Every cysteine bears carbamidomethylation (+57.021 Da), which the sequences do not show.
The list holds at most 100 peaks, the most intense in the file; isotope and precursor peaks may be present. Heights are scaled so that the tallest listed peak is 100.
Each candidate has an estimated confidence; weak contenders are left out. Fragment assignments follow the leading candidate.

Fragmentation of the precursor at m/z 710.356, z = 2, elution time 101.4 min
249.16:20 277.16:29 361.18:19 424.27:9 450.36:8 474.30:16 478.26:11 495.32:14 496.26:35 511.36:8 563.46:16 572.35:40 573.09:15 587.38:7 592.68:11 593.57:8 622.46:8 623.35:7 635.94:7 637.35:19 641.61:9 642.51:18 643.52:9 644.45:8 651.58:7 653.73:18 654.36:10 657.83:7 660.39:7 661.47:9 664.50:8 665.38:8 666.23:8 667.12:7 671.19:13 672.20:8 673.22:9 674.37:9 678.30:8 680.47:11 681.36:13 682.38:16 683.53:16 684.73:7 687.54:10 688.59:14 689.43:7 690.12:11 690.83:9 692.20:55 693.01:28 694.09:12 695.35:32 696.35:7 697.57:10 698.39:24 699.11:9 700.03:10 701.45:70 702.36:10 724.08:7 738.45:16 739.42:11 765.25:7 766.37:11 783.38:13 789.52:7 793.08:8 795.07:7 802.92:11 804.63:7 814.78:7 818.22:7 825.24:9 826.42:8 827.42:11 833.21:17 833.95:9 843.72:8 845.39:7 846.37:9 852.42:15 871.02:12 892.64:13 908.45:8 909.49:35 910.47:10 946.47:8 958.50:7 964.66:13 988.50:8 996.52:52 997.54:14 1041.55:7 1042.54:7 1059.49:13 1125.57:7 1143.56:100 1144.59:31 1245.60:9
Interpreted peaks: 361.18 = y2 +WR | 474.30 = y3 +L | 637.35 = y4 +Y | 738.45 = y5 +T | 852.42 = y6 +N | 909.49 = y7 +G | 996.52 = y8 +S | 1143.56 = y9 +F | 572.35 = y9^2+ | 277.16 = b2 +IY | 424.27 = b3 +F | 511.36 = b4 +S | 682.38 = b6 +GN | 783.38 = b7 +T | 946.47 = b8 +Y | 1059.49 = b9 +L | 1245.60 = b10 +W | 1125.57 = y9-H2O | 766.37 = b7-NH3 | 1041.55 = b9-H2O | 1042.54 = b9-NH3 | 249.16 = a2 | 701.45 = parent-H2O^2+ | 910.47 = y7 isotope | 997.54 = y8 isotope | 1144.59 = y9 isotope
Best match: IYFSGNTYLWR, 99%
Modified residues: none | Formula: C69H94N16O17 | Explained intensity: 41% | From protein: Ceruloplasmin (CP, P00450) | Residues: 658-668 | Organism: Homo sapiens | Residues the ladder does not order: I1-Y2

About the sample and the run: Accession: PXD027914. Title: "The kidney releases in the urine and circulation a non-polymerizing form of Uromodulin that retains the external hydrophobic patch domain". Organism of origin: Homo sapiens. Sample conditions: method: Orbitrap Fusion Lumos, trypsin digest, CID. Peptides were produced with trypsin as the protease. The fragments were produced by CID. Fragments were measured at unit resolution, so match them within 0.5 m/z.